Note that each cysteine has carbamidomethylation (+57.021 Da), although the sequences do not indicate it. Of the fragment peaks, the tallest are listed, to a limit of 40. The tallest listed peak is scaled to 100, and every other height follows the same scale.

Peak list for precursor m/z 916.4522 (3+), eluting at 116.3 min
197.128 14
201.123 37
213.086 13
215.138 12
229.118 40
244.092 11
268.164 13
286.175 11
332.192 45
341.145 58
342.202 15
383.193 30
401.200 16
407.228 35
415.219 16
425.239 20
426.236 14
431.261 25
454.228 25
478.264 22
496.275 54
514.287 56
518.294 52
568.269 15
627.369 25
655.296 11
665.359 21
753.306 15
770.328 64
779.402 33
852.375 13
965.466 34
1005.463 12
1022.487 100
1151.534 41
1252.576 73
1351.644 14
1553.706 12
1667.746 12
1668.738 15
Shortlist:
* EVITALPDQLNSDVTEGGENFSVGQK, 99%
Modifications: none; Formula: C117H187N31O45; Mass error: +1.8 ppm; Intensity explained: 79%; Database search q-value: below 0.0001; Protein: ABCC9 (MEDL_63828, A0A8S3VBW3); Location: 1500-1525
Explained peaks:
197.128 14 internal IT-H2O
201.123 37 a2
213.086 13 internal PD
215.138 12 internal IT
229.118 40 b2
244.092 11 internal DQ
268.164 13 internal ITA-H2O
286.175 11 internal ITA
332.192 45 y3
341.145 58 internal PDQ
342.202 15 b3
383.193 30 ?
401.200 16 ?
407.228 35 ?
415.219 16 ?
425.239 20 b4-H2O
426.236 14 ?
431.261 25 y4
454.228 25 internal LPDQ
478.264 22 ?
496.275 54 b5-H2O
514.287 56 b5
518.294 52 y5
568.269 15 internal PDQLN
627.369 25 b6
655.296 11 ?
665.359 21 y6
753.306 15 ?
770.328 64 ?
779.402 33 y7
852.375 13 ?
965.466 34 y9
1005.463 12 y10-NH3
1022.487 100 y10
1151.534 41 y11
1252.576 73 y12
1351.644 14 y13
1553.706 12 y15
1667.746 12 y16
1668.738 15 y16 isotope

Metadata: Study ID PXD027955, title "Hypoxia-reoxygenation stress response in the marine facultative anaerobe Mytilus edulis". The sample originates from Mytilus edulis. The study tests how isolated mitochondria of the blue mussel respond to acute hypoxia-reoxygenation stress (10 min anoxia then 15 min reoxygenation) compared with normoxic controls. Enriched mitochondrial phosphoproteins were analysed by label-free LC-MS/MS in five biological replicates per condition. The sample was digested using trypsin. The mass spectrometer was Q Exactive.